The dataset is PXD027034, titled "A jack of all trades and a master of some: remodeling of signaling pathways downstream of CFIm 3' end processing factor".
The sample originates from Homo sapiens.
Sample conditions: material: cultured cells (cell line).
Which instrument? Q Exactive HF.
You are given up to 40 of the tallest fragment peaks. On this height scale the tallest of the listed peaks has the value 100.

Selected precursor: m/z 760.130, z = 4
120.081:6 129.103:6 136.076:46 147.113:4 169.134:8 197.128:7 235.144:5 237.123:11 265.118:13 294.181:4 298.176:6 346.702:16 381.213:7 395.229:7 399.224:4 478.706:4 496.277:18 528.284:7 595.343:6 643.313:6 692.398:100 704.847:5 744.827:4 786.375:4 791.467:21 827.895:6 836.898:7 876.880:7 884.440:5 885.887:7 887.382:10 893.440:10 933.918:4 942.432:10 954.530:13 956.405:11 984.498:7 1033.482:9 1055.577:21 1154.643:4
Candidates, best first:
1. KRNEDEDS[Phospho]PNKLYTLVTYVPVTTFK, 0.99
Chemical formula: C133H210N33O46P; Intensity explained: 93%; Bonds covered: 14 of 24; Protein: Large ribosomal subunit protein eL31 (RPL31, P62899); Protein positions: 91-115; Protein's organism: Homo sapiens; Neutral mass: 3036.491 Da; Order taken from the database: K1-E4, E6-D7, S8-T14
Peak identities:
- 692.398: y6
- 136.076: immonium Y
- 1055.577: y9
- 791.467: y7
- 496.277: y4
- 346.702: y6^2
- 954.530: y8
- 265.118: int. YT
- 956.405: b8-98
- 237.123: int. YT-28
- 893.440: b15-98^2
- 887.382: b7
- 942.432: b15^2
- 1033.482: b17-18^2
- 169.134: int. VP-28
- 876.880: b14-18^2
- 836.898: b14-98^2
- 885.887: b14^2
- 395.229: y3
- 528.284: b4
- 197.128: int. VP
- 129.103: y1-18
- 298.176: y5^2
- 643.313: b5
- 120.081: immonium F
- 595.343: y5
- 704.847: b12-98^2
- 933.918: b15-17^2
- 294.181: y2
- 399.224: int. PVTT
- 147.113: y1
- 786.375: b13-98^2
- 744.827: b12-18^2
- 478.706: b8-98^2
- 1154.643: y10